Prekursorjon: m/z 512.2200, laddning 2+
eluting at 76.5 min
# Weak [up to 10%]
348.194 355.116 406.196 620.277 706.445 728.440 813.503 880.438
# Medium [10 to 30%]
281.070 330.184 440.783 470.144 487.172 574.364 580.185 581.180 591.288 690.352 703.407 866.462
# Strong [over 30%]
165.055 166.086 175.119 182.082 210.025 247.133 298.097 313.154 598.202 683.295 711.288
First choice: C[+57.0215]HGDQLFF - very high
Modified residues: carbamidomethylation on C1 | Error: -2.5 ppm | Bonds covered: 6 of 7 | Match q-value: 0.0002 | Source protein: Complement component C6 (CO6, C0H9G0) | Protein's organism: Salmo salar
Fragment matches: 166.086: y1 | 298.097: b2 | 313.154: y2 | 355.116: b3 | 470.144: b4 | 581.180: b5-NH3 | 598.202: b5 | 683.295: a6 | 711.288: b6

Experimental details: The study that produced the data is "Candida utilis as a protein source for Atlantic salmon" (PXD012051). Sample organism: Salmo salar. Sample details: material: blood plasma. The peptides come from proteins digested with trypsin. The mass spectrometer used for acquisition was Q Exactive.